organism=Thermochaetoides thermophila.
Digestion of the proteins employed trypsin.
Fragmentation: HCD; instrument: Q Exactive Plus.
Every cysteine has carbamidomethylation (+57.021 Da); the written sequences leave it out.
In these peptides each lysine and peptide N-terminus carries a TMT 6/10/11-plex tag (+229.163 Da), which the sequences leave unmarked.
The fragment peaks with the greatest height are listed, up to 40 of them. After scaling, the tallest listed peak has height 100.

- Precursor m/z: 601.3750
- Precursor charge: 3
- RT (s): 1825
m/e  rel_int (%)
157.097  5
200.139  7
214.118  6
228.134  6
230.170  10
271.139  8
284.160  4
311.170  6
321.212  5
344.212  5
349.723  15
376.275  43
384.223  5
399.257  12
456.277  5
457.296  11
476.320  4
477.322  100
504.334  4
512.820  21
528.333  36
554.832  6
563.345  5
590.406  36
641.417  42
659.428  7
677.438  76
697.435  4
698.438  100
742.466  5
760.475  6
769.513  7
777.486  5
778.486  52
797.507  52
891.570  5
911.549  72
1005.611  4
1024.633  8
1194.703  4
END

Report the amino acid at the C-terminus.
K, that is, lysine.

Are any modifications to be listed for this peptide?
No, none to report.

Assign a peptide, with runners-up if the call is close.
1) NIALGVNLTSLTK, probability 99%

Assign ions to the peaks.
{"internal GV": 157.097, "internal NL-CO": 200.139, "internal VN": 214.118, "internal NL": 228.134, "tag ion": 230.170, "internal GVN": 271.139, "b1": 344.212, "y1": 376.275, "internal LGVN": 384.223, "b2": 457.296, "y2": 477.322, "b3": 528.333, "y3": 590.406, "b4": 641.417, "y4-H2O": 659.428, "y4": 677.438, "b5": 698.438, "y5-H2O": 760.475, "a6": 769.513, "y5": 778.486, "b6": 797.507, "y6": 891.570, "b7": 911.549, "y7": 1005.611, "b8": 1024.633, "b10-H2O": 1194.703}